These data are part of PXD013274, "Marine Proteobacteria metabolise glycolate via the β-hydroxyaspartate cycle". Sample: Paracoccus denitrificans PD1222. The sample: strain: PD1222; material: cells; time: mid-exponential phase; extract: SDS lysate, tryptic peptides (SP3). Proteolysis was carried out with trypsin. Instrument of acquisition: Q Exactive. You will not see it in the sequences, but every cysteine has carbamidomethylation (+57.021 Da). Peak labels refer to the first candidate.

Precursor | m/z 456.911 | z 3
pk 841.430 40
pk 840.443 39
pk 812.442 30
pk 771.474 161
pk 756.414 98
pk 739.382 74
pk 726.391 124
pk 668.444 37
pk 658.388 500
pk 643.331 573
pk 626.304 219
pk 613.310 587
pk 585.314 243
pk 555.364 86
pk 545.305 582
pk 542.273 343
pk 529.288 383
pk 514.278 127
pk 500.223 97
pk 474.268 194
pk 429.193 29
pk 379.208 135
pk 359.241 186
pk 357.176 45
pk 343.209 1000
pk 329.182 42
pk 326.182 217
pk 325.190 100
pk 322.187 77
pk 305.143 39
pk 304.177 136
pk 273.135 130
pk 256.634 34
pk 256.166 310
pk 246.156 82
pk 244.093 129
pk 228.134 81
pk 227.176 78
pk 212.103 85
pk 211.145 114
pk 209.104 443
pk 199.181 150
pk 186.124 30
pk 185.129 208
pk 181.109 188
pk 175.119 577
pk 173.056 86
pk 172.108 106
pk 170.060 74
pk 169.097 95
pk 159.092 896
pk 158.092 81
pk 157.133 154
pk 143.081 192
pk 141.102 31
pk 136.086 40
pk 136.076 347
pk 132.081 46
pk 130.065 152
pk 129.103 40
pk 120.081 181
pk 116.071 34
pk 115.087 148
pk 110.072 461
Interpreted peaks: immonium H (110.072); immonium Y (136.076); internal PA-CO (141.102); internal AI-CO (157.133); y1-NH3 (158.092); immonium W (159.092); internal PA (169.097); y3^2 (172.108); y1 (175.119); a2 (181.109); internal AI (185.129); b2 (209.104); internal LN (228.134); y2 (246.156); y4-NH3^2 (256.634); b3-H2O (304.177); b3 (322.187); y3-NH3 (326.182); y3 (343.209); b4 (379.208); a5 (514.278); y4 (529.288); b5 (542.273); a6 (585.314); b6 (613.310); y5-NH3 (626.304); y5 (643.331); b7 (726.391); y6-NH3 (739.382); y6 (756.414); a8 (812.442); b8 (840.443)
Likeliest peptide: HAIGYALNWPAR
Chance of being right: 99%
Chemical formula: C64H93N19O15 | Explained intensity: 66% | Backbone bonds with an ion: 10 of 11 | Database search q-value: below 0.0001 | Species: Paracoccus denitrificans | Neutral mass: 1367.711 Da